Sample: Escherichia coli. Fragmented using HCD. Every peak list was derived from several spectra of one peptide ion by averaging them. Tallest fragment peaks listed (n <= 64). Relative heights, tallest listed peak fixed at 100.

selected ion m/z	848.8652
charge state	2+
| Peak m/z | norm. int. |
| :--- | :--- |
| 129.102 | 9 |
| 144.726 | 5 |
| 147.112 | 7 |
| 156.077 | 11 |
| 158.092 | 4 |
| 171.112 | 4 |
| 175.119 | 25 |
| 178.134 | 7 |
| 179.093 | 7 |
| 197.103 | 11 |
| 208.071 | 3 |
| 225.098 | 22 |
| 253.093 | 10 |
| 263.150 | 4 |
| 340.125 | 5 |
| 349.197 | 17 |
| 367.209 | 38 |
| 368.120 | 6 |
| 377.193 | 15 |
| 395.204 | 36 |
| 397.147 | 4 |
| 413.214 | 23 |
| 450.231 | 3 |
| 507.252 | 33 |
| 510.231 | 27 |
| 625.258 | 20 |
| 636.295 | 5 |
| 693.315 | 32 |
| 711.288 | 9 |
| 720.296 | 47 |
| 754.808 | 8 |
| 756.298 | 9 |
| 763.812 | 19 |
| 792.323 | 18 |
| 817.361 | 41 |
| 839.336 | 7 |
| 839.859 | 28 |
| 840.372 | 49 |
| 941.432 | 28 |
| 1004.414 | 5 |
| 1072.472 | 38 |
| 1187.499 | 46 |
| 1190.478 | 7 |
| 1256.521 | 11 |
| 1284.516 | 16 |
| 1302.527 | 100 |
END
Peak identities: 158.092 y1-NH3, 171.112 b2, 175.119 y1, 197.103 int(SH-CO), 225.098 int(SH), 253.093 int(HN(deam)), 340.125 int(SHN(deam)), 367.209 a4, 368.120 int(HN(deam)D), 377.193 b4-H2O, 395.204 b4, 397.147 int(GSHN(deam)), 450.231 y4, 507.252 y5, 510.231 b5, 625.258 b6, 636.295 y6, 693.315 y7, 711.288 y13-H2O^2, 720.296 y13^2, 754.808 y14-H2O^2, 756.298 b7, 763.812 y14^2, 792.323 y15^2, 839.336 b8-H2O, 839.859 precursor-H2O^2, 840.372 precursor-H2O^2 isotope, 941.432 y9, 1004.414 b9, 1072.472 y10, 1187.499 y11, 1190.478 b11, 1284.516 y12-H2O, 1302.527 y12
Top hit: LGSHN(deam)DMTFGEGTSSR
Probability correct: 99%
Share of listed intensity explained: 83%; Bond coverage: 12 of 15